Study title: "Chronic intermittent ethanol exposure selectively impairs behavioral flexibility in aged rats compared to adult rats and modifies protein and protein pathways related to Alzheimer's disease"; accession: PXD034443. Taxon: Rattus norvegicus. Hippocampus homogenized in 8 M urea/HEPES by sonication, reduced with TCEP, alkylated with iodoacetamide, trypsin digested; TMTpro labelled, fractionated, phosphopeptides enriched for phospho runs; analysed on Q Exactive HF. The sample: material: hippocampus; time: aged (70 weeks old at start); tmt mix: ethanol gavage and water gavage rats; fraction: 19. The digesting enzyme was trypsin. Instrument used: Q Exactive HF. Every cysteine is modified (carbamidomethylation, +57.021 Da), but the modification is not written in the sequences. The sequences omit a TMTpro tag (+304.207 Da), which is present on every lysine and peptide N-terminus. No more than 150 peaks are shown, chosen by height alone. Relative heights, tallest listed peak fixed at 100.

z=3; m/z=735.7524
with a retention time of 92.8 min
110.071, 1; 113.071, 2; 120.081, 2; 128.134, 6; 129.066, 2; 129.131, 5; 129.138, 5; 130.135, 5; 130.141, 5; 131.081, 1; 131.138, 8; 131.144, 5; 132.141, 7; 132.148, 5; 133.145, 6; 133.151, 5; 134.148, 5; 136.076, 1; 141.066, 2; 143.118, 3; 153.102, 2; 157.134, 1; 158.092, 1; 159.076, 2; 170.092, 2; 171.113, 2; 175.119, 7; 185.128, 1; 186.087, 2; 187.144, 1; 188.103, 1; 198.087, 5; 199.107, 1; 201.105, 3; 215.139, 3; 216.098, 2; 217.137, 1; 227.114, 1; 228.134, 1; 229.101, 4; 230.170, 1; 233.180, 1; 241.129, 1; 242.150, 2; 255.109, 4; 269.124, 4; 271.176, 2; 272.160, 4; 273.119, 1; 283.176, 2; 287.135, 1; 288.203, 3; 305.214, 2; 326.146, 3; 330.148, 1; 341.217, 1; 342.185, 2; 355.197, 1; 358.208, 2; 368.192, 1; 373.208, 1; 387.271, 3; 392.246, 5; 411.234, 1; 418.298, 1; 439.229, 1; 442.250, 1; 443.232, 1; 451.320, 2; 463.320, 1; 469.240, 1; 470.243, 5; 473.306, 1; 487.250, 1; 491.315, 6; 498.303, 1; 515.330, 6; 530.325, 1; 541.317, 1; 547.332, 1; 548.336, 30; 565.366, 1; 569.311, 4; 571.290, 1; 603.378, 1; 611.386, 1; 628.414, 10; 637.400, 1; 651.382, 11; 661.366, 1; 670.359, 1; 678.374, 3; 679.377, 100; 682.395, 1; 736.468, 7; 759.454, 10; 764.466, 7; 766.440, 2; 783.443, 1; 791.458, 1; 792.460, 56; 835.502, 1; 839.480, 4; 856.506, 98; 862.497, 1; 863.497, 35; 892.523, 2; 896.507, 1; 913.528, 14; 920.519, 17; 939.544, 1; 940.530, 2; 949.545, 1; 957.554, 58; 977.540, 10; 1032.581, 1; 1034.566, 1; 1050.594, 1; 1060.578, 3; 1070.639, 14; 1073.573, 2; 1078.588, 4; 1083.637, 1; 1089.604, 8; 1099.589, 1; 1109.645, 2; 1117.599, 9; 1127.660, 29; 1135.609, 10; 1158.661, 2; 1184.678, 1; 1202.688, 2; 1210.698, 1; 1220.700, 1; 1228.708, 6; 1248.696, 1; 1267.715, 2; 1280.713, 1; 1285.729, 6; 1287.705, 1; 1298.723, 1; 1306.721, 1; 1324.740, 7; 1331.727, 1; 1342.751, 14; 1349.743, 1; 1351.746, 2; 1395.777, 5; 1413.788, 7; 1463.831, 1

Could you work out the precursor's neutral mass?
The calculation (m/z − 1.00728) × 3 returns 2204.235 Da.

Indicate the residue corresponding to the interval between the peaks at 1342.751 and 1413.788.
The gap equals 71.037 and corresponds to alanine (A), which has a residue mass of 71.037.

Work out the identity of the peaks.
128.134: reporter; 129.066: internal AG; 129.131: reporter; 129.138: reporter; 130.135: reporter; 130.141: reporter; 131.081: internal GT-CO; 131.138: reporter; 131.144: reporter; 132.141: reporter; 132.148: reporter; 133.145: reporter; 133.151: reporter; 134.148: reporter; 141.066: internal GT-H2O; 143.118: internal GI-CO; 157.134: internal IA-CO; 158.092: y1-NH3; 159.076: internal GT; 171.113: internal GI; 175.119: y1; 185.128: internal IA; 186.087: internal AGG; 187.144: internal IT-CO; 198.087: internal GGT-H2O; 199.107: internal TP; 201.105: internal PM-CO; 215.139: internal IT; 216.098: internal GGT; 228.134: internal QV; 229.101: internal PM; 242.150: internal LQ; 271.176: y2-NH3; 272.160: internal TGI; 273.119: internal GGTG; 287.135: internal AGGT; 288.203: y2; 305.214: intact tag; 330.148: internal TPM; 341.217: internal LQV; 342.185: internal PML; 373.208: internal TGIT; 387.271: y3; 392.246: b1; 443.232: internal ITPM; 463.320: a2; 470.243: internal PMLQ; 473.306: b2-H2O; 491.315: b2; 498.303: y4-NH3; 515.330: y4; 530.325: b3-H2O; 548.336: b3; 569.311: internal PMLQV; 611.386: y5-NH3; 628.414: y5; 651.382: a4; 661.366: b4-H2O; 679.377: b4; 682.395: internal PMLQVI; 759.454: y6; 764.466: a5; 792.460: b5; 835.502: a6; 839.480: y7-NH3; 856.506: y7; 863.497: b6; 892.523: a7; 920.519: b7; 939.544: y8-H2O; 940.530: y8-NH3; 949.545: a8; 957.554: y8; 977.540: b8; 1050.594: a9; 1060.578: b9-H2O; 1070.639: y9; 1078.588: b9; 1109.645: y10-H2O; 1117.599: b10-H2O; 1127.660: y10; 1135.609: b10; 1210.698: y11-H2O; 1220.700: a11; 1228.708: y11; 1248.696: b11; 1267.715: y12-H2O; 1285.729: y12; 1324.740: y13-H2O; 1331.727: b12-H2O; 1342.751: y13; 1349.743: b12; 1395.777: y14-H2O; 1413.788: y14

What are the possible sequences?
SVGMIAGGTGITPMLQVIR
Posterior probability: 0.99

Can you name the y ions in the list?
y1, y2, y3, y4, y5, y6, y7, y8, y9, y10, y11, y12, y13 and y14.

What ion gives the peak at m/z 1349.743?
At m/z 1349.743: b12, corresponding to the first 12 residues (SVGMIAGGTGIT), charge 1+.

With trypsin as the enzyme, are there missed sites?
No missed sites.

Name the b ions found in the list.
b1, b2, b3, b4, b5, b6, b7, b8, b9, b10, b11 and b12.